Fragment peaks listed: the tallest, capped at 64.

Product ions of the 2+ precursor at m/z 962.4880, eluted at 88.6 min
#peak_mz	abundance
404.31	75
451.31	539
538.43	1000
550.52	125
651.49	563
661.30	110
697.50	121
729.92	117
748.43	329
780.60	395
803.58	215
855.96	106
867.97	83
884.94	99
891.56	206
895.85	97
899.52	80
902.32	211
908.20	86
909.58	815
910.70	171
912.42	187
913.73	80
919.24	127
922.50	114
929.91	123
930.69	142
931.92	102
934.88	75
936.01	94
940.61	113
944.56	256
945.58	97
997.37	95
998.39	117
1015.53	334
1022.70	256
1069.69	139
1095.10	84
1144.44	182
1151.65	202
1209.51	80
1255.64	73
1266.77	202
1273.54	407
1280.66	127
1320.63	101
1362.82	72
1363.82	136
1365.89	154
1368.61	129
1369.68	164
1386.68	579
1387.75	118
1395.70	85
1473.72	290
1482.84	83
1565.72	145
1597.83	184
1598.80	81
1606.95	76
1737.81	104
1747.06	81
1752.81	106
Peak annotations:
| m/z | ion |
|---|---|
| 451.31 | y1 +K(+304.21) |
| 538.43 | y2 +S |
| 651.49 | y3 +L |
| 780.60 | y4 +E |
| 909.58 | y5 +E |
| 1022.70 | y6 +I |
| 1151.65 | y7 +E |
| 1266.77 | y8 +D |
| 1395.70 | y9 +E |
| 1482.84 | y10 +S |
| 1597.83 | y11 +D |
| 855.96 | y12++ +L |
| 902.32 | b8 |
| 1015.53 | b9 +I |
| 1144.44 | b10 +E |
| 1273.54 | b11 +E |
| 1386.68 | b12 +L |
| 1473.72 | b13 +S |
| 891.56 | y5-H2O |
| 998.39 | b9-NH3 |
| 1255.64 | b11-H2O |
| 1368.61 | b12-H2O |
| 1369.68 | b12-NH3 |
| 910.70 | y5 iso1 |
| 1387.75 | b12 iso1 |
| 1598.80 | y11 iso1 |
Best candidate: NVLDSEDEIEELSK(+304.21) [99%]
Calculated monoisotopic mass: 1922.9645 Da; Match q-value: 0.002; Protein: Chitinase domain-containing protein 1 (CHID1, Q9BWS9); Organism: Homo sapiens; Observed mass: 1922.961 Da; Stretches of unproven order: N1-V2

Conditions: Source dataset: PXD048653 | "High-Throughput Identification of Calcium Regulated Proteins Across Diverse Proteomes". The material is from Homo sapiens. Recorded for this sample: strain: HEK293T; material: cell lysate, soluble fraction after heating; treatment: thermal gradient 42-62 °C (PISA); fraction: 2. Cleaved with trypsin. Peptides were fragmented with CID and the spectra were recorded on Orbitrap Eclipse. Fragment tolerance: 0.5 m/z.